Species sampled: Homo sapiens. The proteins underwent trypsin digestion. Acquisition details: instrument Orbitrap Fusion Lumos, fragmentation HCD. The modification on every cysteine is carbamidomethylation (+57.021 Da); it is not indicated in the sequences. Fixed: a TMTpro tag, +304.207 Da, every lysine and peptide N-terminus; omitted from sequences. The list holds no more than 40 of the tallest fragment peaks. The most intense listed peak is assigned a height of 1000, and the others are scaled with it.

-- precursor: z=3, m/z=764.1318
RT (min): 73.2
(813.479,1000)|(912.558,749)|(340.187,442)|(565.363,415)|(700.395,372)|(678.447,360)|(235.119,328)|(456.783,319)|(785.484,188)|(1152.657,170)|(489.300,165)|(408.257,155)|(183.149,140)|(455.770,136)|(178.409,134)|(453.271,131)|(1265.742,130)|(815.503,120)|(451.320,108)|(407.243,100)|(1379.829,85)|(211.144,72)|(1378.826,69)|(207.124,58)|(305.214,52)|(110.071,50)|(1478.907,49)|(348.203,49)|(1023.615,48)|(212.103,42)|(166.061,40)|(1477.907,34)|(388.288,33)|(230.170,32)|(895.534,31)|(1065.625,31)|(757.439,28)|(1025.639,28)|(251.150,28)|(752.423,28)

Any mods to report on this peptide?
No, none.

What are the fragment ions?
451.320 y1; 565.363 y2; 678.447 y3; 815.503 y4; 408.257 y4^2; 912.558 y5; 456.783 y5^2; 1025.639 y6; 1477.907 y10; 489.300 b2; 700.395 b4; 813.479 b5; 1023.615 b7; 1152.657 b8; 1265.742 b9; 1378.826 b10; 895.534 y5-17; 785.484 a5; 183.149 internal-IP-28; 207.124 internal-PH-28; 211.144 internal-IP; 212.103 internal-PN; 235.119 internal-PH; 251.150 internal-HI; 340.187 internal-PIE; 348.203 internal-IPH; 453.271 internal-IPIE; 110.071 H immonium; 305.214 intact tag; 1379.829 b10 iso1; 1478.907 y10 iso1

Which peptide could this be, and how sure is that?
PSPNIPIELIPHINK (prob. 99%)

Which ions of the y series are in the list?
y1, y2, y3, y4, y5, y6 and y10.